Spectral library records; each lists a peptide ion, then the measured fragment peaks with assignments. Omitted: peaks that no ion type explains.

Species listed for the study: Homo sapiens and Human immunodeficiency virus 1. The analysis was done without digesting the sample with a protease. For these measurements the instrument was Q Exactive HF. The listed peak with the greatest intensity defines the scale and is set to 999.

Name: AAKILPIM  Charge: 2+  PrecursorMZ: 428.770
70.0653 440 <imm P>
84.0808 307 <imm K-NH3>
86.0964 999 <imm L/I>
104.0530 202 <imm M>
115.0865 60 <a2+>
143.0812 26 <b2+>
150.0581 635 <y1+>
355.2706 35 <int(KIL)>
360.1950 62 <y3+>
366.2493 41 <b4-H2O+>
384.2601 136 <b4+>
452.3223 35 <int(KILP)>
497.3443 290 <b5+>
566.4048 193 <a6+>
594.3962 290 <b6+>
707.4797 22 <b7+>
Assignment confidence: 0.90

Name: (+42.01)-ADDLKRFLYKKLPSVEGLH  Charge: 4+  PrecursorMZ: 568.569
156.0748 51 <y1+>
219.1129 45 <y4-H2O++>
269.1606 35 <y2+>
326.1822 48 <y3+>
344.1088 31 <b3+>
437.2136 37 <y4-H2O+>
455.2245 71 <y4+>
554.2931 80 <y5+>
641.3249 118 <y6+>
720.3674 43 <y7-H2O+>
738.3801 999 <y7+>
973.5457 35 <b16++>
1164.6024 36 <b9+>
1515.8711 146 <b12-H2O+>
1533.8772 396 <b12+>
2158.1992 147 <y18+>
2271.2495 950 <prec+>
Assignment confidence: 0.99

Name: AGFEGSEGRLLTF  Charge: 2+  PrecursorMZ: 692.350
101.0712 42 <a2+>
120.0809 999 <imm F>
129.0657 30 <b2+>
166.0863 135 <y1+>
177.1024 35 <int(GF-CO)>
187.1440 19 <int(LT-CO)>
205.0975 42 <int(GF)>
215.1389 39 <int(LT)>
249.1233 93 <y2-H2O+>
259.1075 37 <int(FE-H2O)>
267.1340 296 <y2+>
276.1343 224 <b3+>
277.1183 128 <int(FE)>
334.1400 70 <int(GFE)>
377.1822 54 <a4+>
405.1767 47 <b4+>
434.2037 11 <a5+>
462.1987 13 <b5+>
649.4031 19 <y5+>
706.4240 178 <y6+>
835.4656 118 <y7+>
891.3928 97 <b9+>
922.4988 140 <y8+>
961.5079 49 <y9-H2O+>
976.4836 15 <a10+>
979.5206 612 <y9+>
1004.4803 127 <b10+>
1089.5676 70 <a11+>
1090.5573 70 <y10-H2O+>
1108.5630 174 <y10+>
1117.5632 223 <b11+>
1200.5991 12 <b12-H2O+>
Assignment confidence: 0.99